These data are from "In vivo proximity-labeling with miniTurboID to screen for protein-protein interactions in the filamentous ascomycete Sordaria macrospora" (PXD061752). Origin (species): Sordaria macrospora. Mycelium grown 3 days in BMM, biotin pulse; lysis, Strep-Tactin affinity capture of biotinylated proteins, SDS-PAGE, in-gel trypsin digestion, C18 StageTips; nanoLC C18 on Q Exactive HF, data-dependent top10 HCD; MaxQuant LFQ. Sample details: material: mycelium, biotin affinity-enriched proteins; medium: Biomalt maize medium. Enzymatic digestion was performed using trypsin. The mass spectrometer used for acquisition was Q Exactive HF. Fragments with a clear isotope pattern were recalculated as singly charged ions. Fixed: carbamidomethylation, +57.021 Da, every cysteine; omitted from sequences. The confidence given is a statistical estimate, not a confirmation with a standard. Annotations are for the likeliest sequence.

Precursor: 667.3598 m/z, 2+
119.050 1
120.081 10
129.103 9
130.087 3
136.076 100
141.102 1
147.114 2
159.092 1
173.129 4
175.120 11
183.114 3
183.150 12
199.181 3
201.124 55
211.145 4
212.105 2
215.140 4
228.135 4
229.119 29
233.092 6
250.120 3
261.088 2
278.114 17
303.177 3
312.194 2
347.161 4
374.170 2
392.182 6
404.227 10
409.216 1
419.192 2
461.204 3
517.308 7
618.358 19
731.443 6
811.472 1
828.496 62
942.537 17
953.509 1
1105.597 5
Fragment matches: 136.076 is imm(Y); 175.120 is y1+; 183.150 is internal PI-CO; 201.124 is a2+; 211.145 is internal PI; 212.105 is internal NP; 215.140 is internal IT; 229.119 is b2+; 250.120 is internal YN-CO; 278.114 is internal YN; 303.177 is y2+; 312.194 is internal PIT; 374.170 is b3-H2O+; 392.182 is b3+; 404.227 is y3+; 517.308 is y4+; 618.358 is y5+; 731.443 is y6+; 811.472 is y7-NH3+; 828.496 is y7+; 942.537 is y8+; 1105.597 is y9+
Matches:
  DLYNPITLTQR 99%
Molecular formula: C59H96N16O19; Explained intensity: 86%; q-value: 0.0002; Protein match: Uncharacterized protein (SMACR_02899, A0A8S8ZM51); Position in protein: 12-22; Species: Sordaria macrospora; Neutral mass: 1332.705 Da; Order taken from the database: D1-L2